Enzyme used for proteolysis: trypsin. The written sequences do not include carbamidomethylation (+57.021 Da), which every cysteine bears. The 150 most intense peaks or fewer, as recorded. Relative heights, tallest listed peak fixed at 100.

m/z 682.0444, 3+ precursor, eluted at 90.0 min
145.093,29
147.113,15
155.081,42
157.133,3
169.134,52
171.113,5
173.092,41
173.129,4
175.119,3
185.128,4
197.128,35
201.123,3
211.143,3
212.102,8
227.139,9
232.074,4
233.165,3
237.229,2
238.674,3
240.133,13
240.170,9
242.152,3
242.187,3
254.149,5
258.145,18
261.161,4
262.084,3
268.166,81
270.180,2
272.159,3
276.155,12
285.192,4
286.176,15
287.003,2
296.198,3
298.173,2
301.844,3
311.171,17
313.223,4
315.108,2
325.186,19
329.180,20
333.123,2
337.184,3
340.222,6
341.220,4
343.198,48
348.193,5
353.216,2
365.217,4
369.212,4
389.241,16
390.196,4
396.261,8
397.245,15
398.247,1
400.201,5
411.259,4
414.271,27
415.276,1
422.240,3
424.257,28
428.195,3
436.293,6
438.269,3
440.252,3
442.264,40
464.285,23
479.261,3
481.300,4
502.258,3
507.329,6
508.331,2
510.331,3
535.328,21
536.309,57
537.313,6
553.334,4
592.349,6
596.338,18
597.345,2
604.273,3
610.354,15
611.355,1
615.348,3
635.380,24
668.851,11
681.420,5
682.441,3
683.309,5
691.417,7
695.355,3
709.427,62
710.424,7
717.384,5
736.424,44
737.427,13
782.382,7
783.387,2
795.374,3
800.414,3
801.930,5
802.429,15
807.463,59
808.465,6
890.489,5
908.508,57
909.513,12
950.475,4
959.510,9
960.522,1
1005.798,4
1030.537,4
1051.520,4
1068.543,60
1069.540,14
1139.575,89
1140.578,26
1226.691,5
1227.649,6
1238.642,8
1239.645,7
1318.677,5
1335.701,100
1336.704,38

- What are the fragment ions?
  y1 147.113 | y2 276.155 | y3 389.241 | y4 536.309 | y5 635.380 | y6 736.424 | y7 807.463 | y8 908.508 | y9 1068.543 | y10 1139.575 | y11 1238.642 | y12 1335.701 | y15(2+) 801.930 | b2 173.092 | b3 286.176 | b4 343.198 | b5 442.264 | b7 596.338 | b8 709.427 | y2-18 258.145 | y8-18 890.489 | y9-17 1051.520 | y12-17 1318.677 | b2-18 155.081 | b3-18 268.166 | b4-18 325.186 | b5-18 424.257 | b8-18 691.417 | a5 414.271 | internal AL-28 157.133 | internal VP-28 169.134 | internal LG 171.113 | internal TV-28 173.129 | internal AL 185.128 | internal VP 197.128 | internal TV 201.123 | internal LP 211.143 | internal AC 232.074 | internal FL-28 233.165 | internal ALG 242.152 | internal GVP 254.149 | internal FL 261.161 | internal CT 262.084 | internal LGV 270.180 | internal ATV 272.159 | internal GVPG 311.171 | internal ACT 333.123 | internal ALGV 341.220 | internal TVF 348.193 | internal PGLP 365.217 | internal PVAC 428.195 | internal PGLPV 464.285 | internal PGLPVA 535.328 | a5+i 415.276 | y4+i 537.313 | b7+i 597.345 | b8+i 710.424 | y6+i 737.427 | y7+i 808.465 | y8+i 909.513 | y9+i 1069.540 | y10+i 1140.578 | y11+i 1239.645 | y12+i 1336.704

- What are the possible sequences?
  TALGVPGLPVACTATVFLEK (very high)